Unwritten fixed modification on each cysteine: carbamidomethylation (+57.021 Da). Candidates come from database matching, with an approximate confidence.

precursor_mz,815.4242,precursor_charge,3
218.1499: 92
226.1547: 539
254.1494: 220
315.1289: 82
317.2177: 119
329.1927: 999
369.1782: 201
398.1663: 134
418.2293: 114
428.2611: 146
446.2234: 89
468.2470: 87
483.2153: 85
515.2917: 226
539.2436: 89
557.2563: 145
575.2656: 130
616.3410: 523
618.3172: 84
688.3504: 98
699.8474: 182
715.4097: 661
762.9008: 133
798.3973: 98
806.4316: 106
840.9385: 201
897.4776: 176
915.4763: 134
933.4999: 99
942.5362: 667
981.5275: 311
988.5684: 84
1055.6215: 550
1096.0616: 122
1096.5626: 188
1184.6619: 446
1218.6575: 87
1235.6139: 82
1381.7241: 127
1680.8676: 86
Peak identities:
218.1499: y2
317.2177: y3
988.5684: y9
1218.6575: y11
1381.7241: y12
1680.8676: y15
840.9385: y15++
897.4776: y16++
981.5275: y18++
1096.0616: y20++
254.1494: b2
369.1782: b3
483.2153: b4
226.1547: a2
398.1663: int(DNPA)
468.2470: int(PAIAD)
1096.5626: y20++ iso1
Match: (+26)-NIDNPAIADIYTEHAHQVVVAK
Confidence in the match: 0.35
Other possibilities: none
Observed mass: 2443.251 Da

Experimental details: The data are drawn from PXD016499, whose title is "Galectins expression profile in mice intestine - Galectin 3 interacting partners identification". The sample under study is from Mus musculus. The digesting enzyme was trypsin. Tandem mass spectra were obtained by HCD.